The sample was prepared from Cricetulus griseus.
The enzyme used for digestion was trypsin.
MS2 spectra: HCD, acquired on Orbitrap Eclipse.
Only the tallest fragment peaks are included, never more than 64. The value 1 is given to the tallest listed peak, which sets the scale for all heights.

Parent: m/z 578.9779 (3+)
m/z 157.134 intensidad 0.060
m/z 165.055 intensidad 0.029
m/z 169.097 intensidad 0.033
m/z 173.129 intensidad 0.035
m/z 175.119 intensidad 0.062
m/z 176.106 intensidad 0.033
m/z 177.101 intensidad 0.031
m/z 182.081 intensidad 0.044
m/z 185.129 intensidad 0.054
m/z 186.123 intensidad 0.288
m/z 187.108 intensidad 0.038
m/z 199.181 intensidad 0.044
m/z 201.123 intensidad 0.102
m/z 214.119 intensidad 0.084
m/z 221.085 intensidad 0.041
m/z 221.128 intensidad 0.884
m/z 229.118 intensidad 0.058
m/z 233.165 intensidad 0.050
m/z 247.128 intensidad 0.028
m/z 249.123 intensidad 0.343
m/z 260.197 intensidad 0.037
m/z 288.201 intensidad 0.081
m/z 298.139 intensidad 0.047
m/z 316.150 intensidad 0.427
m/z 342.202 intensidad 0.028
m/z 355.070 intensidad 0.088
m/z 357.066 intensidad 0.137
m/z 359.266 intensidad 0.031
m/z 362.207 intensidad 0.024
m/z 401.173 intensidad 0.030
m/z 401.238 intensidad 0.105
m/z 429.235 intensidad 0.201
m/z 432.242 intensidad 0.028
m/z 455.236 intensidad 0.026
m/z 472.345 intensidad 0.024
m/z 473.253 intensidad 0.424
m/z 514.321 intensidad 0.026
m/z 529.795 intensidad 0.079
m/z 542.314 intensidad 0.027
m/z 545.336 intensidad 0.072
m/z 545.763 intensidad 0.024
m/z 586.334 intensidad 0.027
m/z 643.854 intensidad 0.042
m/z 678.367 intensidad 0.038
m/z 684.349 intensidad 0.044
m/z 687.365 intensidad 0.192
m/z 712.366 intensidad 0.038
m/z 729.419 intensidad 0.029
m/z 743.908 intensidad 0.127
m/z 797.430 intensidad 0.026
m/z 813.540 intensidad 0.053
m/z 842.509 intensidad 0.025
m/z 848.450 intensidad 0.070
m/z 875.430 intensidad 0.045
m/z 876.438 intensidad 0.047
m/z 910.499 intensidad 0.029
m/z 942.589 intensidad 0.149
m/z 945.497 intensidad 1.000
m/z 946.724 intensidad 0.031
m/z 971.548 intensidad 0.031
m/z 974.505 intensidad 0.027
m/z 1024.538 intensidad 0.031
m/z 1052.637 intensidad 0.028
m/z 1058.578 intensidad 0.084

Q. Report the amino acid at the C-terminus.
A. Arginine, symbol R.

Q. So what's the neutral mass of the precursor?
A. Multiplying (m/z − 1.00728) by 3 gives a neutral mass of 1733.912 Da.

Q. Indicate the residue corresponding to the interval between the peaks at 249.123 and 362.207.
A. Spacing 113.084 -> leucine or isoleucine (L/I), residue mass 113.084.

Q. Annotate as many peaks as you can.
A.
- 175.119: y1 +R
- 288.201: y2 +L
- 545.336: y4 +KE
- 848.450: y7 +STD
- 945.497: y8 +P
- 473.253: y8(2+)
- 1058.578: y9 +L
- 529.795: y9(2+)
- 586.334: y10(2+) +L
- 643.854: y11(2+) +D
- 687.365: y12(2+) +S
- 743.908: y13(2+) +I
- 249.123: b2 +TF
- 362.207: b3 +I
- 974.505: b9
- 678.367: y12-18(2+)
- 221.128: a2
- 173.129: internal IS-28
- 201.123: internal IS
- 229.118: internal DL
- 298.139: internal ISD-18
- 316.150: internal ISD
- 342.202: internal DLL
- 429.235: internal ISDL

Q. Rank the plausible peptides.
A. TFISDLLPSTDKELR - very strong, 99%

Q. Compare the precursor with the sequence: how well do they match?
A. m/z (calc) = 578.9806; error = -4.7 ppm.

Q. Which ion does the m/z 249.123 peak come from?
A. It is b2 at m/z 249.123: the first 2 residues (TF), charge 1+.

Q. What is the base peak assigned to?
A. That peak, m/z 945.497, is y8: the last 8 residues (PSTDKELR), charge 1+.

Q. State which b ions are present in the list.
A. b2, b3 and b9.